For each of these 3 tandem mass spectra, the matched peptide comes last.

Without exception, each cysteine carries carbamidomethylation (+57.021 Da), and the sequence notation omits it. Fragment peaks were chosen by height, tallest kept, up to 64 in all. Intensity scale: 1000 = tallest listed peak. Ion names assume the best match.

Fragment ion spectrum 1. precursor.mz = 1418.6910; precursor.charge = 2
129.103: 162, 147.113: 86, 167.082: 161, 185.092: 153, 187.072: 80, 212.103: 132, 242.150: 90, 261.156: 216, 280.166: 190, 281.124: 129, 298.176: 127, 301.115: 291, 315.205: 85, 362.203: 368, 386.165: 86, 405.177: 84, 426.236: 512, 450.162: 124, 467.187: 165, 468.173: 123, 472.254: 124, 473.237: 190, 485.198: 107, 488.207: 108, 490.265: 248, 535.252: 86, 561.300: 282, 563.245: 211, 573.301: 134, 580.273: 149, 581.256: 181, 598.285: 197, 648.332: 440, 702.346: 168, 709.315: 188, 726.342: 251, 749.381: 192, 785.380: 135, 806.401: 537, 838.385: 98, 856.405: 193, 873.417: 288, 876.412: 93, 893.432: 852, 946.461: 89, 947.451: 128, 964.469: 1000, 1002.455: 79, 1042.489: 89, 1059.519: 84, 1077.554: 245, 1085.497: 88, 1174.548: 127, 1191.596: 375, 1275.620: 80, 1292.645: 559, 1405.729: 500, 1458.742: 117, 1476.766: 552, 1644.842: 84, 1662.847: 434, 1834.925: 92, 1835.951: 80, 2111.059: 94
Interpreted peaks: y1 147.113; y2 261.156; y3 362.203; y4 490.265; y5 561.300; y6 648.332; y7 749.381; y8 806.401; y9 893.432; y10 964.469; y11 1077.554; y12 1191.596; y13 1292.645; y14 1405.729; y15 1476.766; y16 1662.847; y18 1834.925; y20 2111.059; b2 187.072; b3 301.115; b5 485.198; b6 598.285; b7 726.342; b8 873.417; b9 1002.455; b11 1174.548; y1-H2O 129.103; y4-H2O 472.254; y4-NH3 473.237; y9-NH3 876.412; y10-H2O 946.461; y10-NH3 947.451; y13-NH3 1275.620; y16-H2O 1644.842; b5-H2O 467.187; b5-NH3 468.173; b6-H2O 580.273; b6-NH3 581.256; b7-NH3 709.315; b10-H2O 1085.497; PS-H2O internal 167.082; PS internal 185.092; NP internal 212.103; LQ internal 242.150; PSL-H2O internal 280.166; PSL internal 298.176; QFE internal 405.177; PSLQ internal 426.236; PSLQF internal 573.301; PSLQFE internal 702.346
Proposed peptides:
  ADNPSLQFETAWALTNIASGTSAQTNK 0.99
Modified residues: none | Residues the ladder does not order: A1-D2, P4-S5, T10-A11

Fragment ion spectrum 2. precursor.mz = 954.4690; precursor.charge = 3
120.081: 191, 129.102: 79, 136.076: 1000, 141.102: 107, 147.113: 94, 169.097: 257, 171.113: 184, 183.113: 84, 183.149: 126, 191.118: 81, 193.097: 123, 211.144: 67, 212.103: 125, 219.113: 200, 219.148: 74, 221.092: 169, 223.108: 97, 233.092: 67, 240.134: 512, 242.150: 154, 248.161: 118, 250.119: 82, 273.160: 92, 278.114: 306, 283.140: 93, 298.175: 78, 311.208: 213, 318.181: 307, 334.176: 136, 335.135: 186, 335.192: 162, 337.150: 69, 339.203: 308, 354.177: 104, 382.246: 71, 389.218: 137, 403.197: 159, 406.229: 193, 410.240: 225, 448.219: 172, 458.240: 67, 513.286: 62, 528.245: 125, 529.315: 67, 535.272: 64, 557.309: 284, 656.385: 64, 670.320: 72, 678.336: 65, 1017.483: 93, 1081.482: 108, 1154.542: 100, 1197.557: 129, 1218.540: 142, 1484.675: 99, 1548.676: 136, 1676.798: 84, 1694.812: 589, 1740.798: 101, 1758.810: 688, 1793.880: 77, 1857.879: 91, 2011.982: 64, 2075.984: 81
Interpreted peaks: y1 147.113; y2 248.161; y3 335.192; y4 406.229; y5 535.272; y10 1081.482; y11 1218.540; y14 1548.676; y16 1758.810; y17 1857.879; y19 2075.984; b2 171.113; b3 334.176; b4 448.219; y1-H2O 129.102; y10-CH4SO 1017.483; y11-CH4SO 1154.542; y14-CH4SO 1484.675; y16-CH4SO 1694.812; y16-H2O 1740.798; y17-CH4SO 1793.880; y19-CH4SO 2011.982; b5-NH3 528.245; b7-NH3 670.320; PAA internal 240.134; AAV internal 242.150; NPA internal 283.140; PIS internal 298.175; VAF internal 318.181; GYN internal 335.135; PAAV internal 339.203; NPAA internal 354.177; AVAF internal 389.218; PAAVA internal 410.240; PAAVAF internal 557.309; PISGWH internal 678.336; immonium F 120.081; immonium Y 136.076
Proposed peptides:
  IGYNPAAVAFVPISGWHGDNM(+15.99)LEASTK 0.99
Modified residues: oxidation on M21 | Residues the ladder does not order: I1-G2, P5-V8, A9-F10, P12-I13, S14-W16, G18-L22

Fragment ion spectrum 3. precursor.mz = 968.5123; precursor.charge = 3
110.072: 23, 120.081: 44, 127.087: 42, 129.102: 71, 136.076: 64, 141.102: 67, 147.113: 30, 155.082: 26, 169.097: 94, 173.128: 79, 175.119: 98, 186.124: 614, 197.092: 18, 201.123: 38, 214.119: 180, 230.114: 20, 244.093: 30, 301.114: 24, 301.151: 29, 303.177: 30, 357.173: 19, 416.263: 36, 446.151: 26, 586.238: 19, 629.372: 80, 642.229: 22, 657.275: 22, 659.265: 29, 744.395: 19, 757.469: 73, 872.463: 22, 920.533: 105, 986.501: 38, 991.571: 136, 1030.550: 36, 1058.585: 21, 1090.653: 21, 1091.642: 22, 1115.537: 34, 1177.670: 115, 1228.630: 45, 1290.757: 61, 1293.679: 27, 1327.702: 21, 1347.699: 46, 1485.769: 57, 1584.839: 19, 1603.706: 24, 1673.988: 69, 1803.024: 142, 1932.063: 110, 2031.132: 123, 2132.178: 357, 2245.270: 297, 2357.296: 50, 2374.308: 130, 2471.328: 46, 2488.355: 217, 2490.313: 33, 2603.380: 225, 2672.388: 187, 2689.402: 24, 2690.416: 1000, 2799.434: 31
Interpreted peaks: y1 175.119; y3 303.177; y4 416.263; y6 629.372; y7 757.469; y8 920.533; y9 991.571; y11 1177.670; y12 1290.757; y15 1673.988; y16 1803.024; y17 1932.063; y18 2031.132; y19 2132.178; y20 2245.270; y21 2374.308; y22 2488.355; y23 2603.380; y24 2690.416; b2 214.119; b3 301.151; b6 659.265; y21-NH3 2357.296; y22-NH3 2471.328; y23-NH3++ 1293.679; y24-H2O 2672.388; b2-NH3 197.092; a2 186.124; TV-CO internal 173.128; TV internal 201.123; NE internal 244.093; SDNE internal 446.151; immonium Y 136.076
Proposed peptides:
  NVSDNELTVEERNLLSVAYKNVIGAR 0.99
Modified residues: none | Residues the ladder does not order: N1-V2, R12-L14, S16-V17, N21-V22, G24-A25

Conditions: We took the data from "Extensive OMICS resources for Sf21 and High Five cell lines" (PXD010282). Species in the dataset: Spodoptera frugiperda and Trichoplusia ni. The peptides come from proteins digested with trypsin. Fragment peaks have been charge-reduced to 1+ wherever their charge could be determined.